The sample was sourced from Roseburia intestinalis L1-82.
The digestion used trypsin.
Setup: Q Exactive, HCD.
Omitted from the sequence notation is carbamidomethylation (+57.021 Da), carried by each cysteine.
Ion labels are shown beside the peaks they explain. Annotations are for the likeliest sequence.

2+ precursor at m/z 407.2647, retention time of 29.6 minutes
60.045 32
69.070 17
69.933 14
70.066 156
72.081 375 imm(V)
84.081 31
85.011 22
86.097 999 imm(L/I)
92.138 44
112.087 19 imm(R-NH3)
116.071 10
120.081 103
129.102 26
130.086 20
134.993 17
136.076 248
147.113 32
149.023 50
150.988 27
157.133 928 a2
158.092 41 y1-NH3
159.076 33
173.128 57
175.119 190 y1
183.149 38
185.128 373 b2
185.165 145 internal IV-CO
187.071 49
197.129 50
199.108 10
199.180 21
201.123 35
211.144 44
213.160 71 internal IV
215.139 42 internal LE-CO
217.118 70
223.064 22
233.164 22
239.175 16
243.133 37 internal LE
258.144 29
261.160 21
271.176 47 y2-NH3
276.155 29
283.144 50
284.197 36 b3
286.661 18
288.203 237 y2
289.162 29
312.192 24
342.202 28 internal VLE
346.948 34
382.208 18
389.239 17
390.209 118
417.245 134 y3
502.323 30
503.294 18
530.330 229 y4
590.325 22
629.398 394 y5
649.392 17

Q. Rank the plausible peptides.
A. AIVLELR (98%)

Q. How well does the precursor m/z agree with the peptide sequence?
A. The deviation from the calculated m/z of 407.2633 is +3.5 ppm.

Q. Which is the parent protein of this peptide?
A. RNA-binding protein KhpA (khpA, C7GEV5), residues 29 to 35.

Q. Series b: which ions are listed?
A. b2 and b3.

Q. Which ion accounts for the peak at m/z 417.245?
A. What appears at m/z 417.245 is y3, namely the last 3 residues (ELR), charge 1+.